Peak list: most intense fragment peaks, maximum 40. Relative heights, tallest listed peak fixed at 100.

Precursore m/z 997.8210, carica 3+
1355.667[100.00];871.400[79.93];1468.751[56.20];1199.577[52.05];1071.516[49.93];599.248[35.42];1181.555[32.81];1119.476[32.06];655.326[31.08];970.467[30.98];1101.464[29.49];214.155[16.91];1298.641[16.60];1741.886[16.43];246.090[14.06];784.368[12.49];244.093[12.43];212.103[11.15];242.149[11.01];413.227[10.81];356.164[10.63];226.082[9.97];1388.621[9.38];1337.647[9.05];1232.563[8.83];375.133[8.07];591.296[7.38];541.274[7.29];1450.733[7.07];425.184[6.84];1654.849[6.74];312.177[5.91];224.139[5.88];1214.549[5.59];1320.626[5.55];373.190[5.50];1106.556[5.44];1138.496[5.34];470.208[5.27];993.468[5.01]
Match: QLMNEYEQTLSSVIGVQTVSENQTHR
Certainty: 99%
Could also be: n/a
Chemical formula: C125H203N37O46S | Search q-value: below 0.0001 | Species: Priestia megaterium | Observed mass: 2990.441 Da
Peaks accounted for:
- a2, 214.155
- b2-H2O, 224.139
- NE-H2O internal, 226.082
- b2, 242.149
- NE internal, 244.093
- MN internal, 246.090
- y2, 312.177
- b3-NH3, 356.164
- b3, 373.190
- MNE internal, 375.133
- y3, 413.227
- b4-NH3, 470.208
- b5-NH3, 599.248
- y5, 655.326
- y6, 784.368
- y7, 871.400
- y8, 970.467
- y9, 1071.516
- b9-H2O, 1119.476
- y10-H2O, 1181.555
- y10, 1199.577
- b10-H2O, 1232.563
- y11, 1298.641
- y12-H2O, 1337.647
- y12, 1355.667
- y13-H2O, 1450.733
- y13, 1468.751
- y15, 1654.849
- y16, 1741.886

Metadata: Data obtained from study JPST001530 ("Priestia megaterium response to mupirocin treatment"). Sample origin: Priestia megaterium NBRC 15308 = ATCC 14581. Sample details: strain: NBRC 15308 (ATCC 14581). Protease used: trypsin. Measured on Q Exactive.